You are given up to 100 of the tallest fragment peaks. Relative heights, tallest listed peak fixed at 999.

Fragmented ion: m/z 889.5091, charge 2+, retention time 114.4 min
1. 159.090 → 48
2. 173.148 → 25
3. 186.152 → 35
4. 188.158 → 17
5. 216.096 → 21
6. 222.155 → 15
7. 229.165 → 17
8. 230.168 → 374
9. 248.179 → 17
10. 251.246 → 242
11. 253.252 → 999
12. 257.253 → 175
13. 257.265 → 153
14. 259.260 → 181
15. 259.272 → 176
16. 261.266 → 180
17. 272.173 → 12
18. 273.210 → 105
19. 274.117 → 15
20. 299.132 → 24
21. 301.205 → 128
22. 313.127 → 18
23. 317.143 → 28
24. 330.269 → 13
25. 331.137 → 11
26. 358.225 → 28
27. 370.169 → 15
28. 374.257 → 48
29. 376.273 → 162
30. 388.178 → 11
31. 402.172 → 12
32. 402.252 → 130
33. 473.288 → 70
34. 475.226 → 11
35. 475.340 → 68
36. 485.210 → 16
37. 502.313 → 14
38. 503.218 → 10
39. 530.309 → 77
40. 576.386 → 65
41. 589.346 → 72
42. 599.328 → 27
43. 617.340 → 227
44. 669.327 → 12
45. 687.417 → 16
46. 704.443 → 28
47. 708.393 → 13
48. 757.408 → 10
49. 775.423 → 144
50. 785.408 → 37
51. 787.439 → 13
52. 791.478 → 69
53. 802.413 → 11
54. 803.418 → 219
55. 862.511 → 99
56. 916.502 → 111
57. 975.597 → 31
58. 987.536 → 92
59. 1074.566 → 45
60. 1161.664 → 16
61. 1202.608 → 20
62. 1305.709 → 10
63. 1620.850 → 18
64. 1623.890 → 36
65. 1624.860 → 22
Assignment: [+229.1629]-ATAGSWIASQTVK[+229.1629] (prob. 0.99)
Modifications: a TMT 6/10/11-plex tag on the N-terminus and a TMT 6/10/11-plex tag on K13
Molecular formula: C74[13C]8H134N18[15N]2O23
Calculated monoisotopic mass: 1777.0140 Da
Precursor error: -5.8 ppm
Share of listed intensity explained: 51%
Cleavages seen: 12 of 12
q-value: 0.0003
Source protein: Proteasome subunit beta (MGAL_10B088456, A0A8B6FB32)
Location: 88-100
Order taken from the database: none
Marked peaks: {"230.168": "tag ion", "617.340": "b5", "803.418": "b6", "376.273": "y1", "775.423": "a6", "402.252": "b2", "301.205": "b1", "916.502": "b7", "273.210": "a1", "862.511": "y6", "987.536": "b8", "530.309": "b4", "589.346": "a5", "473.288": "b3", "791.478": "y5", "475.340": "y2", "576.386": "y3", "159.090": "Imm-W", "374.257": "a2", "1074.566": "b9", "785.408": "b6-H2O", "975.597": "y7", "704.443": "y4", "317.143": "int(SQT)", "599.328": "b5-H2O", "299.132": "int(SQT-H2O)", "216.096": "int(AGS)", "313.127": "int(GSW-H2O)", "687.417": "y4-NH3", "1161.664": "y8", "502.313": "a4", "402.172": "int(AGSW)", "331.137": "int(GSW)", "388.178": "int(ASQT)"}

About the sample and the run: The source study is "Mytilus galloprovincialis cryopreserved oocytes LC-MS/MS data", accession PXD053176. Material from Mytilus galloprovincialis was analysed. Recorded for this sample: material: oocytes; multiplexed conditions: seawater control, DMSO 1.5 M, ethylene glycol 1.5 M, each cryoprotectant with flash freezing or monitored slow freezing; fraction: 7. Protein cleavage by trypsin. These spectra were measured on LTQ Orbitrap Elite.